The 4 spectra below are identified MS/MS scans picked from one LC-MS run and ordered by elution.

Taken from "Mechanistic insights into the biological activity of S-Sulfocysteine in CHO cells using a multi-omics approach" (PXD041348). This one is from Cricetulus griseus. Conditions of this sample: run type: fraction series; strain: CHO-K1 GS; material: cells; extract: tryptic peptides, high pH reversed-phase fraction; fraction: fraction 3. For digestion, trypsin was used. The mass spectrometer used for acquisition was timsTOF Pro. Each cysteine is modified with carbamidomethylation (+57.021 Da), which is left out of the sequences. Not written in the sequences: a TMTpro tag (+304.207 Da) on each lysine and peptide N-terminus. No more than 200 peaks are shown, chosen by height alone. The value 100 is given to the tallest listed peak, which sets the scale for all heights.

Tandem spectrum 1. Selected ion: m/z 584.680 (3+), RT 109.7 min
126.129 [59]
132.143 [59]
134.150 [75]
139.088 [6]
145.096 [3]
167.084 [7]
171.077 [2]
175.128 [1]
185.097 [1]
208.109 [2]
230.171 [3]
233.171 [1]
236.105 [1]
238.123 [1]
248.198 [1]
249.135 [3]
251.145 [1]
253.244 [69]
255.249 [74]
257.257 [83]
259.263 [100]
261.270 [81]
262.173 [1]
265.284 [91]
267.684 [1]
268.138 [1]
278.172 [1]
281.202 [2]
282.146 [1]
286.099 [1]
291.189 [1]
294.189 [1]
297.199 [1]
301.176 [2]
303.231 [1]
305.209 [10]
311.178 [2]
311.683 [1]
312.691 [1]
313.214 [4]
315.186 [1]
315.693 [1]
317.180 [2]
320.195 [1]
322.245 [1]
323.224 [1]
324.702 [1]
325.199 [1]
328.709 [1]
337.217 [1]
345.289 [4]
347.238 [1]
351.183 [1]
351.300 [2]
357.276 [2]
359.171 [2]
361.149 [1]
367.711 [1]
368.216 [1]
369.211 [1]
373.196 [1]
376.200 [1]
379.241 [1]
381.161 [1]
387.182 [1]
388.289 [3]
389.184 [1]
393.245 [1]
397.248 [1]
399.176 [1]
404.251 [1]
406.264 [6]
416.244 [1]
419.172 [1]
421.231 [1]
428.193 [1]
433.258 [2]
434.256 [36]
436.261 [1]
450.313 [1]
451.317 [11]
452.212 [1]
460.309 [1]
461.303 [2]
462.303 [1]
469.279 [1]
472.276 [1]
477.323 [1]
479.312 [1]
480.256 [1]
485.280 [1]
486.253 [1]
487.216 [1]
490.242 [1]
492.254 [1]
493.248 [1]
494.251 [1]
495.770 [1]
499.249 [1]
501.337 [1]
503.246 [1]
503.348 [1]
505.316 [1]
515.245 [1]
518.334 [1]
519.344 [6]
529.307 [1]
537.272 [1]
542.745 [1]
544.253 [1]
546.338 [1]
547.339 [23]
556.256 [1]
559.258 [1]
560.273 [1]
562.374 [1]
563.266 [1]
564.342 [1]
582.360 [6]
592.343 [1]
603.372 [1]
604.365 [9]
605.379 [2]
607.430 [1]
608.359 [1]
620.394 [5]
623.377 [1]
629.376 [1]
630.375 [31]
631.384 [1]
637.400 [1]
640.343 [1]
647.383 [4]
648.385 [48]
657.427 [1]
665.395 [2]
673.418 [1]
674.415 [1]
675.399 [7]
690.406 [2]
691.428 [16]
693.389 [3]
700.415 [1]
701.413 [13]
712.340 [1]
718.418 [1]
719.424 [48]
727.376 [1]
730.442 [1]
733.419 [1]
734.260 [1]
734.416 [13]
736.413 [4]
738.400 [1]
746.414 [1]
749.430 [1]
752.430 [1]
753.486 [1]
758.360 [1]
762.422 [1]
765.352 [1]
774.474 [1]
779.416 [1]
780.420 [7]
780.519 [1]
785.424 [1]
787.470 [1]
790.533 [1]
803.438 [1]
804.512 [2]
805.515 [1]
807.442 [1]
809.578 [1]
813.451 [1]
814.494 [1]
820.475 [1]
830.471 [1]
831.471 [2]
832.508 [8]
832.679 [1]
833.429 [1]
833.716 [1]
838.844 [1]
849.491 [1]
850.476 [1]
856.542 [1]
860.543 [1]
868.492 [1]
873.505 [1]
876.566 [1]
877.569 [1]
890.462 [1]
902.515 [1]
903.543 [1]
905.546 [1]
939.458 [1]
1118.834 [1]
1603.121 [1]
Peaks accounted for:
ion	m/z
reporter ion	126.129
reporter ion	132.143
reporter ion	134.150
y_4-H2O 2+	367.711
internal LAPS	369.211
a_1	406.264
b_1	434.256
y_1	451.317
a_2	519.344
b_2	547.339
y_2	582.360
a_3	620.394
b_3-H2O	630.375
b_3-H2O 13C	631.384
y_3-H2O	647.383
b_3	648.385
y_3	665.395
a_4	691.428
b_4-H2O	701.413
b_4	719.424
y_4-H2O	734.416
y_4	752.430
a_5	804.512
a_5 13C	805.515
b_5-H2O	814.494
y_5-H2O	831.471
b_5	832.508
b_6	903.543
Possible identities:
#1 EITALAPST[-18.0106]MK (strong, 85%)
#2 anything else (very weak, 15%)

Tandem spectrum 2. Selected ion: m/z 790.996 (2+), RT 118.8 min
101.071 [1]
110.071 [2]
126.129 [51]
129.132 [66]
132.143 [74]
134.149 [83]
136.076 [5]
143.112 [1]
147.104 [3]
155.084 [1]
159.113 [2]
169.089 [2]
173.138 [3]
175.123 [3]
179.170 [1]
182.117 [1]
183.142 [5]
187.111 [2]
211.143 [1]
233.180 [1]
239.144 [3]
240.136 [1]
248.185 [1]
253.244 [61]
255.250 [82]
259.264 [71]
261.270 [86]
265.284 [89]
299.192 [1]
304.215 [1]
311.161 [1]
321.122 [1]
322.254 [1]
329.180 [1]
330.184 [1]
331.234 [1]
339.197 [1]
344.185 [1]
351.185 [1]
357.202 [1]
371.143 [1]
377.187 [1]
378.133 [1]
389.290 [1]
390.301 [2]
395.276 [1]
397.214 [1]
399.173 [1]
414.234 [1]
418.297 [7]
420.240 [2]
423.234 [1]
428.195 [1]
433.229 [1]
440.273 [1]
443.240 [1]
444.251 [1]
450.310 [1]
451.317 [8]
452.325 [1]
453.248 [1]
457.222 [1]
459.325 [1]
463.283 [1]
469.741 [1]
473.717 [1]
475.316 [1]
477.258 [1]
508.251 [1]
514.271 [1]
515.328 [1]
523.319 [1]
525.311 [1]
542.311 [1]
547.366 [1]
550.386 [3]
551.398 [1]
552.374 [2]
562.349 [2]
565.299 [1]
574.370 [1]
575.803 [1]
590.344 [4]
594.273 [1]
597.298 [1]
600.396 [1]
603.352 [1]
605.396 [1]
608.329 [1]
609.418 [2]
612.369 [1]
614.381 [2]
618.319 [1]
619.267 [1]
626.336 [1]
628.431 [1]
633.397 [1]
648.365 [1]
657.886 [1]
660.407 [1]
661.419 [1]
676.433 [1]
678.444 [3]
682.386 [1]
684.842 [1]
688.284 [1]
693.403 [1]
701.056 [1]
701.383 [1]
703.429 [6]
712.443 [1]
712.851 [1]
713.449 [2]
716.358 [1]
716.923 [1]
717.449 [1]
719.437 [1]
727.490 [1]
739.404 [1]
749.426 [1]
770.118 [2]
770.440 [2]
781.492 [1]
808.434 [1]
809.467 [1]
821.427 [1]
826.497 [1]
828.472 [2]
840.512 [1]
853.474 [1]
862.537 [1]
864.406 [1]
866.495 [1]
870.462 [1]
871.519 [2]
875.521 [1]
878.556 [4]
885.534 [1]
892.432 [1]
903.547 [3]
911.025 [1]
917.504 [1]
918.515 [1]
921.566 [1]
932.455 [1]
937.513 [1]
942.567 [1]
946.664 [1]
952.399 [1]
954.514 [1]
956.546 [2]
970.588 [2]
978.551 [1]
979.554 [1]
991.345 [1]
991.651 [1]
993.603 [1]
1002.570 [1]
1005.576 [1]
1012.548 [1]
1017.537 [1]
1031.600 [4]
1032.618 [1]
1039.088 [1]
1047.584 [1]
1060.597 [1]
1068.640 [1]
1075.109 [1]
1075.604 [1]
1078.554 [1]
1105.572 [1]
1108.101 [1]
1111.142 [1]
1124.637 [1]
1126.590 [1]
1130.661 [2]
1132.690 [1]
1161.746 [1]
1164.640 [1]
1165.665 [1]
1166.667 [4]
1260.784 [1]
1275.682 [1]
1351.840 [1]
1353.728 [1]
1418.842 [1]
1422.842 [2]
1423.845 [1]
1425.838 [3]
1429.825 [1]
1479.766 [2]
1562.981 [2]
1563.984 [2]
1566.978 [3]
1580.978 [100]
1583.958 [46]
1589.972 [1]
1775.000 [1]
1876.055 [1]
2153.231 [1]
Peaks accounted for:
ion	m/z
imm(Q)	101.071
reporter ion	126.129
reporter ion	129.132
reporter ion	132.143
reporter ion	134.149
b_1	420.240
y_1	451.317
b_2	477.258
y_2	550.386
a_3	562.349
b_3	590.344
y_3-NH3	661.419
y_3	678.444
b_4	703.429
y_5	878.556
b_6-H2O	885.534
b_6	903.547
y_6	991.651
b_7	1031.600
b_8	1130.661
y_8	1161.746
parent	1580.978
Possible identities:
#1 DGLISLQVK (strong, 85%)
#2 anything else (very weak, 15%)

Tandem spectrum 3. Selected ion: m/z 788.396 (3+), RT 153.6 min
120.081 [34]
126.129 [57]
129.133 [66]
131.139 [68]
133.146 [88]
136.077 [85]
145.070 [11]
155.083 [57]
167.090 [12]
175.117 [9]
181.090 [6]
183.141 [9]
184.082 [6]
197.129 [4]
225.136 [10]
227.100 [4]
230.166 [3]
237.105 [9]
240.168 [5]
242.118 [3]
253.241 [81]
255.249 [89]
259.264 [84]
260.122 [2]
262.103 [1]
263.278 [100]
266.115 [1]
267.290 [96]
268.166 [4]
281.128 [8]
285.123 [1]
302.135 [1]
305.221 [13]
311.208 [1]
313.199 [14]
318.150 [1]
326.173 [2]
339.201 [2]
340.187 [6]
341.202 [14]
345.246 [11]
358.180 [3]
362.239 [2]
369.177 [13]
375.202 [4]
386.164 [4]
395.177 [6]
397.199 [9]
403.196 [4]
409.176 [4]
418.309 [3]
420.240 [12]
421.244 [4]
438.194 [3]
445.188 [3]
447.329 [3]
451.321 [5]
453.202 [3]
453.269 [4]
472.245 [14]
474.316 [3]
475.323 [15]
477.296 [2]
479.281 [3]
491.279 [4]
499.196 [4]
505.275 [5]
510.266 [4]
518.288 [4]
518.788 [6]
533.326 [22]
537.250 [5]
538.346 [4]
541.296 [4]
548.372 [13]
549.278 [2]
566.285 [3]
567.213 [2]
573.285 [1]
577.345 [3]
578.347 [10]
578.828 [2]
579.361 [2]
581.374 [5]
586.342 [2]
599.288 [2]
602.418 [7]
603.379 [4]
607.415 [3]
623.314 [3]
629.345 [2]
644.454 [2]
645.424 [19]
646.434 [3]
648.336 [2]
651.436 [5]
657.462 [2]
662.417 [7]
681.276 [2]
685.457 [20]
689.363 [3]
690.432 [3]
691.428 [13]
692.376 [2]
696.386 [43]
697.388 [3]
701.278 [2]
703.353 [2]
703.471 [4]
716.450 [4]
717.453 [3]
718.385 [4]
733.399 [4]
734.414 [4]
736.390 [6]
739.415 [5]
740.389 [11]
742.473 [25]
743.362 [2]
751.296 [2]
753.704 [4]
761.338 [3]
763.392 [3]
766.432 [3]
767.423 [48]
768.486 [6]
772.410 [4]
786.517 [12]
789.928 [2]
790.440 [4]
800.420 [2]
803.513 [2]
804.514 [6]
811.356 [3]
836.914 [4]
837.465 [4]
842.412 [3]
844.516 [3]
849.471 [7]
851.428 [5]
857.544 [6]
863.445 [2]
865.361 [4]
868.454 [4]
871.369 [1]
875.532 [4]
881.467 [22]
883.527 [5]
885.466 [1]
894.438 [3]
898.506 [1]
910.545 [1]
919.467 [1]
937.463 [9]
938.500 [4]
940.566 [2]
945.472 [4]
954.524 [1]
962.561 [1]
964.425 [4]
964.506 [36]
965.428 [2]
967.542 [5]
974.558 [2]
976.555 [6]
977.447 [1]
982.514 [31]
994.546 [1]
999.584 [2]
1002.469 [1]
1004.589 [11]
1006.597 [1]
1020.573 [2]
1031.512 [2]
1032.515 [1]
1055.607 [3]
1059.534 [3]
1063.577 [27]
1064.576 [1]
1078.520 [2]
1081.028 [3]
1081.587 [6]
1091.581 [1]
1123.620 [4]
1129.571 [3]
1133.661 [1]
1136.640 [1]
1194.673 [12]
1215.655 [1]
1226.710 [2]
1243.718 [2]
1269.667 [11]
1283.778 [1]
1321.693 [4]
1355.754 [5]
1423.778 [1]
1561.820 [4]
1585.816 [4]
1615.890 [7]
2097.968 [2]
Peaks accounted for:
ion	m/z
reporter ion	126.129
reporter ion	129.133
reporter ion	131.139
reporter ion	133.146
imm(Y)	136.077
internal GTT	260.122
internal PGI	268.166
internal PGIA	339.201
b_1	420.240
b_1 13C	421.244
y_5	472.245
b_2	533.326
b_3	696.386
b_3 13C	697.388
b_4	767.423
b_5	881.467
a_6	954.524
b_6-H2O	964.506
b_6	982.514
b_7-H2O	1063.577
b_7-H2O 13C	1064.576
b_7	1081.587
b_8	1194.673
b_10-NH3	1321.693
Possible identities:
#1 DLYANTVLSGGTTMYPGIAD (strong, 90%)

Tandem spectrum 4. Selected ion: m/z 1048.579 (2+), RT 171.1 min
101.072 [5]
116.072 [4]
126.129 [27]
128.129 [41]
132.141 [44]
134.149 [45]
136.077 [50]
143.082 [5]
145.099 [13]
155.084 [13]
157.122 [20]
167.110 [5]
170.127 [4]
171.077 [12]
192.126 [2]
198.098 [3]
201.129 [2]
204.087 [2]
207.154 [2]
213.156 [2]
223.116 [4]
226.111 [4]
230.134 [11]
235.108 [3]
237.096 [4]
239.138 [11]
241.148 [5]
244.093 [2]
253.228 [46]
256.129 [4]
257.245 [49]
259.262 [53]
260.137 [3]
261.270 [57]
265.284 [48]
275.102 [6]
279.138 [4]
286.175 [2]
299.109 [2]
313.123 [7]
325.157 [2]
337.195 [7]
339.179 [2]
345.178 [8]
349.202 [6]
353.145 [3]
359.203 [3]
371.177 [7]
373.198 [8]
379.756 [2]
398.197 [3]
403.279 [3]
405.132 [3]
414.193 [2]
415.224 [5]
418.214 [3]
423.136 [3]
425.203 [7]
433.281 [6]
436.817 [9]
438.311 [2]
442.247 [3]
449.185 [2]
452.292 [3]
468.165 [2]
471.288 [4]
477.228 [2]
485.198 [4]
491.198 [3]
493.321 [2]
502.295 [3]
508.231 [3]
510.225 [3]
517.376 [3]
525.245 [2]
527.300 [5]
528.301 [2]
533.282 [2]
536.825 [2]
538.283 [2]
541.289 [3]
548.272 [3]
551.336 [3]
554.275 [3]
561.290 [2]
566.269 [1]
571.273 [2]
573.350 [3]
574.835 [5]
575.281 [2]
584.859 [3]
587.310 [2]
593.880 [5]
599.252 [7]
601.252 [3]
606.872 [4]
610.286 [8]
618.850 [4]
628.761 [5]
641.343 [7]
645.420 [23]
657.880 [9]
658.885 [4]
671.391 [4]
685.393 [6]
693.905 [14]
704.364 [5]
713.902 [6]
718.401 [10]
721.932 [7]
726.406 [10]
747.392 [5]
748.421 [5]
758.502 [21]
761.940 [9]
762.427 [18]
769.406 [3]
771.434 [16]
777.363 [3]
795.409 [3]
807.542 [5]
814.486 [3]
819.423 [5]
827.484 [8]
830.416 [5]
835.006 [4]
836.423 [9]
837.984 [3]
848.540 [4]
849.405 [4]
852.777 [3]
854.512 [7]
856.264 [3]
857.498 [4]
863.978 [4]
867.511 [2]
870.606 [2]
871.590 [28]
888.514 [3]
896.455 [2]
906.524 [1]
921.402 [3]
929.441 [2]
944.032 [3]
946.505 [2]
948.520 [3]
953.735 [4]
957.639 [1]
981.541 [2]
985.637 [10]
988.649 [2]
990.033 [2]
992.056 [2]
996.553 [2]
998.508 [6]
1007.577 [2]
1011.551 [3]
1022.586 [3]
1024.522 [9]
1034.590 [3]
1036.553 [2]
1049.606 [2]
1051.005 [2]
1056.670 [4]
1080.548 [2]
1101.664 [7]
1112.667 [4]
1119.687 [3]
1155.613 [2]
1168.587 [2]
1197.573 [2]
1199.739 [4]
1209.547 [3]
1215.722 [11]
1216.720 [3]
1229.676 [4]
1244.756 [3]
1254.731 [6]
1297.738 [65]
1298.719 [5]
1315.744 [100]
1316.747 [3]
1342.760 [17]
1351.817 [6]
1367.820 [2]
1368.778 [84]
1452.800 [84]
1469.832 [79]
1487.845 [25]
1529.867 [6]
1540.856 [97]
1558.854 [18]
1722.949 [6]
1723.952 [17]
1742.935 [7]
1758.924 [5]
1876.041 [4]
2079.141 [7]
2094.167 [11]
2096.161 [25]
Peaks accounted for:
ion	m/z
reporter ion	126.129
reporter ion	128.129
reporter ion	132.141
reporter ion	134.149
imm(Y)	136.077
internal TAL	286.175
y_4	425.203
y_5	538.283
b_3	645.420
b_4	758.502
b_5	871.590
a_6	957.639
b_6	985.637
b_9-H2O	1297.738
b_9-NH3	1298.719
b_9	1315.744
b_9 13C	1316.747
b_10-H2O	1368.778
b_11-H2O	1469.832
b_11	1487.845
b_12-H2O	1540.856
b_12	1558.854
Possible identities:
#1 VLQLINDNTATALSYGV (very strong, 99%)